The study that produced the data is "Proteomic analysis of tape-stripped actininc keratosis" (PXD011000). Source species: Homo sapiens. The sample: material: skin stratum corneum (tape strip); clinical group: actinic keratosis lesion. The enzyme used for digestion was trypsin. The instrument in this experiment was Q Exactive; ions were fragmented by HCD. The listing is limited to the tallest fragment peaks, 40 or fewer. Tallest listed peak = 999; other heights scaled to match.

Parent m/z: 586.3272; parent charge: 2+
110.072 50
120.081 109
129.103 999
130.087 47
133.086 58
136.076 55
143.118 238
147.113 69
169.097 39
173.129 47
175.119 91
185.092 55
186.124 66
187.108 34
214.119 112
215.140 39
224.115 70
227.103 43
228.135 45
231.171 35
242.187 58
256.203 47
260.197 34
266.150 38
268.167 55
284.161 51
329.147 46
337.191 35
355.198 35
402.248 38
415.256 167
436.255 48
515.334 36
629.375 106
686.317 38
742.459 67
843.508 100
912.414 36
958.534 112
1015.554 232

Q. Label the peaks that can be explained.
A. y(1) (175.119); y(3) (402.248); y(4) (515.334); y(5) (629.375); y(6) (742.459); y(7) (843.508); y(8) (958.534); y(9) (1015.554); b(2) (214.119); b(3) (329.147); a(1) (129.103); a(2) (186.124); internal-TL (215.140); internal-LN (228.135)

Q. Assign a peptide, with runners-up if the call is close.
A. (cam)-VGDTLNLNLR [85%]